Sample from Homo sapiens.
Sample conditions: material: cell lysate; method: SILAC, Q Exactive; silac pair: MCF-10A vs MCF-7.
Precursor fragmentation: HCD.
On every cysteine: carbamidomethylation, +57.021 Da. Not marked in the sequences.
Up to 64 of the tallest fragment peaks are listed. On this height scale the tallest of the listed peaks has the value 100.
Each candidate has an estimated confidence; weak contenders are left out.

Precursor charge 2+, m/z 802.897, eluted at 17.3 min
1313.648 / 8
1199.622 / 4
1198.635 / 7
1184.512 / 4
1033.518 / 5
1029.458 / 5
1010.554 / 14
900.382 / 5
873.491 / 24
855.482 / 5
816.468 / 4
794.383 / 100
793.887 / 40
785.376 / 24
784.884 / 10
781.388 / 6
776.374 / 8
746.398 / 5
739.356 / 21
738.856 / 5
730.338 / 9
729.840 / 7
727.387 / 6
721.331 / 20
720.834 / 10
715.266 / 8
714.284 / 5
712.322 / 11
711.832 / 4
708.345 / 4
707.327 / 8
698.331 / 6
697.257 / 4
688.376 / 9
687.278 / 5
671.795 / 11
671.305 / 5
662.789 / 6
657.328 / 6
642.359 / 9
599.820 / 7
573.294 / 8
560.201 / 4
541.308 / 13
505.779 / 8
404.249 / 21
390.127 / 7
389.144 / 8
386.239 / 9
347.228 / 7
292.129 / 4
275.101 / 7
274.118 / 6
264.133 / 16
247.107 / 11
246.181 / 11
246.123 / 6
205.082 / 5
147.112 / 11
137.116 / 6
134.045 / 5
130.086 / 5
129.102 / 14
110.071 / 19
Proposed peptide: QYDSTHGKFHGTVK [99%]
Mods: none
Elemental formula: C71H105N21O22
Calculated mass: 1603.7743 Da
Share of listed intensity explained: 71%
Bond coverage: 12 of 13
Source protein: Glyceraldehyde-3-phosphate dehydrogenase (GAPDH, P04406)
Protein's organism: Homo sapiens
Ions assigned:
| m/z | ion |
|---|---|
| 110.071 | imm. H |
| 129.102 | y1-18 |
| 130.086 | y1-17 |
| 147.112 | y1 |
| 246.181 | y2 |
| 264.133 | a2 |
| 274.118 | b2-18 |
| 275.101 | b2-17 |
| 292.129 | b2 |
| 347.228 | y3 |
| 386.239 | y4-18 |
| 389.144 | b3-18 |
| 390.127 | b3-17 |
| 404.249 | y4 |
| 505.779 | y9^2 |
| 541.308 | y5 |
| 599.820 | y11^2 |
| 657.328 | y12^2 |
| 671.305 | b12-18^2 |
| 671.795 | b12-17^2 |
| 688.376 | y6 |
| 714.284 | b6-18 |
| 715.266 | b6-17 |
| 720.834 | b13-18^2 |
| 721.331 | b13-17^2 |
| 729.840 | b13^2 |
| 730.338 | b13^2 isotope |
| 738.856 | y13^2 |
| 793.887 | p-18^2 |
| 794.383 | p-17^2 |
| 816.468 | y7 |
| 855.482 | y8-18 |
| 873.491 | y8 |
| 900.382 | b8-17 |
| 1010.554 | y9 |
| 1184.512 | b10-17 |
| 1198.635 | y11 |
| 1313.648 | y12 |